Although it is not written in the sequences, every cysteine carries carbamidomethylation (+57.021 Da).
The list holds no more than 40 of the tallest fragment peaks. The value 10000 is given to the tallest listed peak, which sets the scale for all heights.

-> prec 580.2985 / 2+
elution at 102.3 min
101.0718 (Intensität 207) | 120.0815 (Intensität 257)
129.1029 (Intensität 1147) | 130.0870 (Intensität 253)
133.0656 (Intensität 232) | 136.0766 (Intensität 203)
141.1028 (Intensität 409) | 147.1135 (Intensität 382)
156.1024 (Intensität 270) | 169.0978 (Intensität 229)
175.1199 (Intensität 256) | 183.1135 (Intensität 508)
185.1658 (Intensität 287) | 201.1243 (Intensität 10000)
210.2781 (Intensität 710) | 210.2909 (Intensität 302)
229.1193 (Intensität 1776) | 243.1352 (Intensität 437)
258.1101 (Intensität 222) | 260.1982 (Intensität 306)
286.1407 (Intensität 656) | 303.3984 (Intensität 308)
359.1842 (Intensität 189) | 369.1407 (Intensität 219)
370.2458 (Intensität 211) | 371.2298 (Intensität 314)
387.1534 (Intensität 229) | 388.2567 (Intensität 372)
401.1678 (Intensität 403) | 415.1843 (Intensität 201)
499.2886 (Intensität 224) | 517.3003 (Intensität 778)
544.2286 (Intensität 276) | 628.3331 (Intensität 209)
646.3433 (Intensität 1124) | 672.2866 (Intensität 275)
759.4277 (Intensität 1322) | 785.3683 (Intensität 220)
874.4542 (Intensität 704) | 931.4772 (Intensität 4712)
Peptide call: DLGDLEEQLK
Assignment confidence: 0.99
Error: +4.8 ppm
Explained intensity: 84%
Bond coverage: 8 of 9
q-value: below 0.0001
Species: Drosophila melanogaster
Order taken from the database: D1-L2
Annotation:
147.1135,y1
260.1982,y2
388.2567,y3
517.3003,y4
646.3433,y5
759.4277,y6
874.4542,y7
931.4772,y8
229.1193,b2
286.1407,b3
401.1678,b4
129.1029,y1-H2O
130.0870,y1-NH3
370.2458,y3-H2O
371.2298,y3-NH3
499.2886,y4-H2O
628.3331,y5-H2O
201.1243,a2
243.1352,int(LE)
258.1101,int(EQ)
369.1407,int(EEQ-H2O)
387.1534,int(EEQ)
415.1843,int(GDLE)
101.0718,imm Q

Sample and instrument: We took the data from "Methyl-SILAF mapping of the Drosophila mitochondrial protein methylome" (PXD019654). The sample was obtained from Drosophila melanogaster. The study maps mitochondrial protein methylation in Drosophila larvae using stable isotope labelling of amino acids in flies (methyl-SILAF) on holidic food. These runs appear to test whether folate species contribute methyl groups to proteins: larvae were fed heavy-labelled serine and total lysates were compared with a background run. The protease here was trypsin. These are HCD spectra.